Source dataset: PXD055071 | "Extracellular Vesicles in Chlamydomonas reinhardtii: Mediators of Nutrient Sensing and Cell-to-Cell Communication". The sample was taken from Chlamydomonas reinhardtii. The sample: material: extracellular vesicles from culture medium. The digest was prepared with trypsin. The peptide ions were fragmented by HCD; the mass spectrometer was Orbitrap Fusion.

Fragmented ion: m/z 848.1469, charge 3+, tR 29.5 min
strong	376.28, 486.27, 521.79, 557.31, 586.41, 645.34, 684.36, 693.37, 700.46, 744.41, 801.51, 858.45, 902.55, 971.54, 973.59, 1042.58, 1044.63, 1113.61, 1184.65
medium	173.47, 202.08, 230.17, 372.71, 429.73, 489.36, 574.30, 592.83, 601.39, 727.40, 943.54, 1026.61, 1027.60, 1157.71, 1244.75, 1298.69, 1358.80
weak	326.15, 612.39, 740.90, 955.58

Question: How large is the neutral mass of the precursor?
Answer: Using (m/z − 1.00728) × 3, the mass is 2541.419 Da.

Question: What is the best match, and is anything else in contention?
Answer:
* (+229.16)-AGTDAVNIAAANSLAATTNPLK(+229.16), secure, 99%

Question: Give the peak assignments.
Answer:
- y3, 586.41
- b7, 858.45
- y7, 973.59
- y6, 902.55
- b9, 1042.58
- y8, 1044.63
- y4, 700.46
- b8, 971.54
- y5, 801.51
- b10, 1113.61
- b6, 744.41
- y1, 376.28
- b5, 645.34
- b11, 1184.65
- y9, 1157.71
- b4, 574.30
- cleaved tag, 230.17
- y2, 489.36
- b12, 1298.69
- y8-H2O, 1026.61
- y8-NH3, 1027.60
- int(NS), 202.08
- y11, 1358.80
- a8, 943.54
- y10, 1244.75
- y7-H2O, 955.58

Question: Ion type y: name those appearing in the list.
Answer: y1, y2, y3, y4, y5, y6, y7, y8, y9, y10 and y11.